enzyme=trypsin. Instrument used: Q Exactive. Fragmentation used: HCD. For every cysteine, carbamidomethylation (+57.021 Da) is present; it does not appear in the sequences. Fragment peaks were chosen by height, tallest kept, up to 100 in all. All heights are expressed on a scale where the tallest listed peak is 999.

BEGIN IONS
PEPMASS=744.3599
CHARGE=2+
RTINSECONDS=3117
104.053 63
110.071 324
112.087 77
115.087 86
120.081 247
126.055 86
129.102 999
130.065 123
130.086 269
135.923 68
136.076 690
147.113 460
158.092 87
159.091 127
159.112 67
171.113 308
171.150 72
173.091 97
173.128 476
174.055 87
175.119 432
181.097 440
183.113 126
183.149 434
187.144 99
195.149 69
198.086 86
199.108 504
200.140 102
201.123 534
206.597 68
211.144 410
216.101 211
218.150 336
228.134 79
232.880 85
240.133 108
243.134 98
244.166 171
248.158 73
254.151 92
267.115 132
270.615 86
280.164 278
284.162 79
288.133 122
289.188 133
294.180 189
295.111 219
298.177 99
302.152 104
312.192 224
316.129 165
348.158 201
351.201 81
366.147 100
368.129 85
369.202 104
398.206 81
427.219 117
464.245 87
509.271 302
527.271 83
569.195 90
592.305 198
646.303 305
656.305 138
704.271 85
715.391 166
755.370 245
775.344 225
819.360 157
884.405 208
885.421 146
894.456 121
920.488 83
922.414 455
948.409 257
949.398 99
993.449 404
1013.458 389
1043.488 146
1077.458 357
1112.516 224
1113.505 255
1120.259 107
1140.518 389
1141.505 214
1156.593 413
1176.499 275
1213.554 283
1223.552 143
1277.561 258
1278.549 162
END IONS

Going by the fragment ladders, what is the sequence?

With m/z 744.3599 and charge 2+, the precursor has a neutral mass of 1486.705 Da.

Here is the y series, read from the C-terminus and starting from water plus a proton (19.018):
y1 147.113: +128.095 = K
y2 218.150: +71.037 = A
y3 289.188: +71.038 = A
y5 509.271: +220.083 = a gap that fits G + Y (order open)
y6 656.305: +147.034 = M(+15.99)
y7 819.360: +163.055 = Y
y8 948.409: +129.049 = E
y9 1077.458: +129.049 = E
y11 1277.561: +200.103 = a gap that fits L/I + S, or T + V (order open)
Delta mass, final y ion to intact peptide (MH+): 210.15 = a gap that fits L/I + P (order open)

b series read N-terminus first; origin at a proton (1.007):
b2 211.144: +210.137 = a gap that fits L/I + P (order open)
b3 312.192: +101.048 = T

Between the cleavages of b 312.192 and y 1077.458, by the precursor mass: 99.07 = V

From these steps alone: [210.137]TVEEYM[Oxidation][220.083]AAK.

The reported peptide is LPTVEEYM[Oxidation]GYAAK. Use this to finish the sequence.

LP weighs 210.137, for the gap of 210.137.
GY weighs 220.085, for the gap of 220.083.
Whole peptide: calculated 1486.701 Da, measured 1486.705.

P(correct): 0.99
Assignments:
y1-H2O: 129.102
imm(Y): 136.076
y2-NH3: 201.123
y1: 147.113
a2: 183.149
b2: 211.144
y9-CH4SO: 1013.458
y9: 1077.458
y2: 218.150
y5: 509.271
internal-PTV-H2O: 280.164
y1-NH3: 130.086
y11: 1277.561
y8: 948.409
y7-CH4SO: 755.370
b3: 312.192
y6-CH4SO: 592.305
b3-H2O: 294.180
y7: 819.360
y6: 656.305
y3: 289.188
internal-PTVE: 427.219
y2-H2O: 200.140
internal-PTV: 298.177
internal-YM[Oxidation]G: 368.129
imm(M): 104.053